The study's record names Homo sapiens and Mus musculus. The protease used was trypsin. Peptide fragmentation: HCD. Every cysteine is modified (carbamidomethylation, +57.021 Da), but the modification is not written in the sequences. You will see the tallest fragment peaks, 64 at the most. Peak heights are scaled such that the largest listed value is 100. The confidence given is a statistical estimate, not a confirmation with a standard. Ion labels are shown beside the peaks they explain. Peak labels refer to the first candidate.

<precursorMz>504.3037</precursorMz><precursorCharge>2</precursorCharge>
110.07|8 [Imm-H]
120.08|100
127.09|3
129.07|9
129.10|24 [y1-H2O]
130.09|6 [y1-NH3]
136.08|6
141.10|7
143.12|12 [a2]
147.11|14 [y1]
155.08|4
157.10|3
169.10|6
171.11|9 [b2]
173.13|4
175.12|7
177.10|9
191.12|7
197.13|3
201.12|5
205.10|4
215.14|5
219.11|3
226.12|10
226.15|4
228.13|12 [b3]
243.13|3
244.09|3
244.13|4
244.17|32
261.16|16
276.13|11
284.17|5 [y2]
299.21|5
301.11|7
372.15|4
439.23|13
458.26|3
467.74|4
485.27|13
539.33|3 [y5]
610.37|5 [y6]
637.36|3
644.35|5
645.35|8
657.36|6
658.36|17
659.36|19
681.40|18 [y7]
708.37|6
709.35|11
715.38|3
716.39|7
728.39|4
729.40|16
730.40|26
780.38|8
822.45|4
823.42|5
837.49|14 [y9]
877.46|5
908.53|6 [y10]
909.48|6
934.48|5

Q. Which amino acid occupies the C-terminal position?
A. K (lysine).

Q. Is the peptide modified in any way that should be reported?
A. The answer is no.

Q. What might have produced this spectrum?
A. VAGVAAALAHK
Match probability: 99%
Close rivals: -

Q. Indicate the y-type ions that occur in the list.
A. y1, y2, y5, y6, y7, y9 and y10.

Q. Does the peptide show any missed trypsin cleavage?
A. Zero missed sites.

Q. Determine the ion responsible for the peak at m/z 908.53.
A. m/z 908.53 is y10: the last 10 residues (AGVAAALAHK), charge 1+.

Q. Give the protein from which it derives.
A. Beta-globin (Hbb-bs, A8DUK4, Mus musculus), residues 135 to 145 (shared; other genes: 1).